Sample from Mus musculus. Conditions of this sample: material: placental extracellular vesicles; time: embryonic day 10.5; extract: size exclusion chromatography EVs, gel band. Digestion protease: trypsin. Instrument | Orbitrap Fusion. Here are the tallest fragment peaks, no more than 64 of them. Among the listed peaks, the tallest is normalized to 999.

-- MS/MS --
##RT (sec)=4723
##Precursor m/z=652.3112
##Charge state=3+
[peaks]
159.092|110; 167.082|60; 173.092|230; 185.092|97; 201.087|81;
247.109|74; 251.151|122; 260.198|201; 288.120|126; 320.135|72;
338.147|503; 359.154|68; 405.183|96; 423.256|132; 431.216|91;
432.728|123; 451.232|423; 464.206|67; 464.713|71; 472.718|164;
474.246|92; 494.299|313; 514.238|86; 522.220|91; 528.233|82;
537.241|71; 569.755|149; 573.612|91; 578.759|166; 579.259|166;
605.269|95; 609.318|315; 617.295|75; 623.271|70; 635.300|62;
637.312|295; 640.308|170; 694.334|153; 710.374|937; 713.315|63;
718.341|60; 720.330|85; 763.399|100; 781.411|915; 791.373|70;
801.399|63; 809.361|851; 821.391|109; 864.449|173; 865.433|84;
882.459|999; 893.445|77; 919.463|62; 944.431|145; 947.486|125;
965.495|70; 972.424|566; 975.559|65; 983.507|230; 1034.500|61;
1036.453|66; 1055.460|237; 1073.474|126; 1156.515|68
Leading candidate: AEHLWGDYTTATDAYLK, probability 0.99
Modifications: none | Calculated mass: 1953.9109 Da | Precursor mass error: +0.5 ppm | Bond coverage: 12 of 16 | From protein: Perforin-1 (Prf1, P10820) | Location: 423-439 | Neutral mass: 1953.912 Da
Labelled peaks: 260.198: y2; 494.299: y4; 710.374: y6; 781.411: y7; 882.459: y8; 983.507: y9; 201.087: b2; 338.147: b3; 451.232: b4; 637.312: b5; 694.334: b6; 809.361: b7; 405.183: b7++; 972.424: b8; 1073.474: b9; 537.241: b9++; 763.399: y7-H2O; 864.449: y8-H2O; 865.433: y8-NH3; 432.728: y8-H2O++; 965.495: y9-H2O; 320.135: b3-H2O; 1055.460: b9-H2O; 528.233: b9-H2O++; 1156.515: b10-H2O; 578.759: b10-H2O++; 173.092: a2; 609.318: a5; 944.431: a8; 251.151: int(HL); 288.120: int(ATD); 359.154: int(ATDA); 159.092: imm(W); 579.259: b10-H2O++ M+1